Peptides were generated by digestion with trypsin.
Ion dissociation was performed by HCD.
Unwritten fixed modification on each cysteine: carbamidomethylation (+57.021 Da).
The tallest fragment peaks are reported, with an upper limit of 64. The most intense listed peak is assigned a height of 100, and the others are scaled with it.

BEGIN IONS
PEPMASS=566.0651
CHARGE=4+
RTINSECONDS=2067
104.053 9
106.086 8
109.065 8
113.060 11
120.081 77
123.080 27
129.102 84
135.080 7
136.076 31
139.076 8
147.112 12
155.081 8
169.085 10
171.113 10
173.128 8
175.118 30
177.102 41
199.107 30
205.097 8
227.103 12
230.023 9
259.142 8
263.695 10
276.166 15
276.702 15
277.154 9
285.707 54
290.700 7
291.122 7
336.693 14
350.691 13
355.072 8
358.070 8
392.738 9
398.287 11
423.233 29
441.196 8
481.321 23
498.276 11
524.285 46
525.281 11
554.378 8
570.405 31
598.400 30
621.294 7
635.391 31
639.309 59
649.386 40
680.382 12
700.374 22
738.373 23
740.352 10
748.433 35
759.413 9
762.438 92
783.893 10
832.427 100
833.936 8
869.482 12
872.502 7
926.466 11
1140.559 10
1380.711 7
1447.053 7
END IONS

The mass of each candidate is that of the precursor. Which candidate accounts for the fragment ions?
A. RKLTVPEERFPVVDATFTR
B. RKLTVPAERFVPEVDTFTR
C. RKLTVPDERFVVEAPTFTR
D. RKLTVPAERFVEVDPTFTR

B

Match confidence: 99%
Marked peaks: 120.081 Imm-F, 175.118 y1, 199.107 internal-PE-CO, 227.103 internal-PE, 259.142 y2-NH3, 276.166 y2, 290.700 b5-H2O++, 398.287 b3, 423.233 y3, 441.196 internal-PEVD, 481.321 b4-H2O, 524.285 y4, 570.405 a5, 598.400 b5, 621.294 y5-H2O, 639.309 y5, 649.386 b11++, 700.374 internal-PAERFV, 738.373 y6, 762.438 b13++, 783.893 y13++, 832.427 y14++, 869.482 b15++